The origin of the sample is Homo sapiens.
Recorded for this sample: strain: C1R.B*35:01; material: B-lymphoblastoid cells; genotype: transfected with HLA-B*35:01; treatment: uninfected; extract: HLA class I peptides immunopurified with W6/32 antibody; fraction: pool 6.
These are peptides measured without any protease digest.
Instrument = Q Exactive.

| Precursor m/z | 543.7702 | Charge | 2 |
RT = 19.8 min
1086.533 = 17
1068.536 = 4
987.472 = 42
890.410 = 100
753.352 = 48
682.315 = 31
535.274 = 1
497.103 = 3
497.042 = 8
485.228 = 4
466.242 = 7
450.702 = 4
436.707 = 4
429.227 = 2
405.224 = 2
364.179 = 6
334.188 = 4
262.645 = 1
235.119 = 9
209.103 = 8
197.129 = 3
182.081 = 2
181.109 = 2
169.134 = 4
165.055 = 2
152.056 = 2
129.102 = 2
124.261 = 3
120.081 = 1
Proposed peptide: VPHASEQRY (confident, 99%)
Molecular formula: C47H71N15O15
Calculated monoisotopic mass: 1085.5254 Da
Matched intensity: 88%
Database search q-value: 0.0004
Protein match: NBAS subunit of NRZ tethering complex (NBAS, A2RRP1)
Protein positions: 704-712
Order not fixed by the main ion series: S5-E6, Q7-R8
Annotation: y1 at 182.081 | y3 at 466.242 | y5 at 682.315 | y6 at 753.352 | y7 at 890.410 | y8 at 987.472 | b2 at 197.129 | b3 at 334.188 | b4 at 405.224 | y7-H2O 2+ at 436.707 | y8-H2O 2+ at 485.228 | a2 at 169.134 | precursor at 1086.533 | internal HA-CO at 181.109 | internal HA at 209.103 | internal PH at 235.119